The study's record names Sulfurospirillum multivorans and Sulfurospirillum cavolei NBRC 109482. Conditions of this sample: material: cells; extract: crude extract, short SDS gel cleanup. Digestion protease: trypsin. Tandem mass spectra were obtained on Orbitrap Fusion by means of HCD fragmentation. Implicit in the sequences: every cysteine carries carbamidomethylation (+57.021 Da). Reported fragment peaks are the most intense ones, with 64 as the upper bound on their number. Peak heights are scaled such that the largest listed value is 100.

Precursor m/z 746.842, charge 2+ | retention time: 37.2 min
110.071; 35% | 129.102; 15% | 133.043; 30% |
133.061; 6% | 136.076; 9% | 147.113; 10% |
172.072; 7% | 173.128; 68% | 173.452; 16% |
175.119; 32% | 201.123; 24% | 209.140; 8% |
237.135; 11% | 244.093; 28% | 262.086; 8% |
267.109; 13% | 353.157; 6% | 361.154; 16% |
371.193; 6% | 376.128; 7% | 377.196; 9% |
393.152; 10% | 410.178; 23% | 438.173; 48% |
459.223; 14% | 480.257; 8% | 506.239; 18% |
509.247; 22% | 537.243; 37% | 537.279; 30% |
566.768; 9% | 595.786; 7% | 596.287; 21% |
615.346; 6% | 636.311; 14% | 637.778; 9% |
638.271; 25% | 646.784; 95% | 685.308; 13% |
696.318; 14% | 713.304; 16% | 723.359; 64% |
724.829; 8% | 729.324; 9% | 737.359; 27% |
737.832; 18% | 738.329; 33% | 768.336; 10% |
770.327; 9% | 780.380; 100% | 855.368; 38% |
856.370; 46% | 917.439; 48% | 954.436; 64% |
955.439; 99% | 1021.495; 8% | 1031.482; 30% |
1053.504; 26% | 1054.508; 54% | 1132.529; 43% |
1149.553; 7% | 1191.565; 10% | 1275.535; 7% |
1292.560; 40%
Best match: TVCTNHGWGSAFR 99%
Elemental formula: C64H93N21O19S
Monoisotopic mass: 1491.6677 Da
Share of listed intensity explained: 55%
Cleavages seen: 10 of 12
Measured neutral mass: 1491.669 Da
Peak labels:
110.071; 35% (imm H) | 129.102; 15% (n/a) | 133.043; 30% (imm C(cam)) |
133.061; 6% (n/a) | 136.076; 9% (n/a) | 147.113; 10% (n/a) |
172.072; 7% (n/a) | 173.128; 68% (a2) | 173.452; 16% (n/a) |
175.119; 32% (y1) | 201.123; 24% (b2) | 209.140; 8% (n/a) |
237.135; 11% (n/a) | 244.093; 28% (n/a) | 262.086; 8% (CT internal) |
267.109; 13% (n/a) | 353.157; 6% (TNH internal) | 361.154; 16% (b3) |
371.193; 6% (n/a) | 376.128; 7% (CTN internal) | 377.196; 9% (n/a) |
393.152; 10% (n/a) | 410.178; 23% (TNHG internal) | 438.173; 48% (n/a) |
459.223; 14% (y8++) | 480.257; 8% (y4) | 506.239; 18% (n/a) |
509.247; 22% (n/a) | 537.243; 37% (n/a) | 537.279; 30% (y5) |
566.768; 9% (y10++) | 595.786; 7% (n/a) | 596.287; 21% (n/a) |
615.346; 6% (n/a) | 636.311; 14% (n/a) | 637.778; 9% (y11-H2O++) |
638.271; 25% (y11-NH3++) | 646.784; 95% (y11++) | 685.308; 13% (a6) |
696.318; 14% (y12++) | 713.304; 16% (b6) | 723.359; 64% (y6) |
724.829; 8% (n/a) | 729.324; 9% (n/a) | 737.359; 27% (n/a) |
737.832; 18% (parent-H2O++) | 738.329; 33% (parent-NH3++) | 768.336; 10% (n/a) |
770.327; 9% (b7) | 780.380; 100% (y7) | 855.368; 38% (n/a) |
856.370; 46% (n/a) | 917.439; 48% (y8) | 954.436; 64% (n/a) |
955.439; 99% (n/a) | 1021.495; 8% (n/a) | 1031.482; 30% (y9) |
1053.504; 26% (n/a) | 1054.508; 54% (n/a) | 1132.529; 43% (y10) |
1149.553; 7% (n/a) | 1191.565; 10% (n/a) | 1275.535; 7% (y11-NH3) |
1292.560; 40% (y11)
Probably co-isolated: GNEHVVSFDEAMR/2 at m/z 745.84, with 172.072 = b2, 377.196 = y3, 438.173 = b4, 506.239 = y4, 537.243 = b5, 636.311 = b6, 768.336 = y6, 855.368 = y7, 954.436 = y8, 1053.504 = y9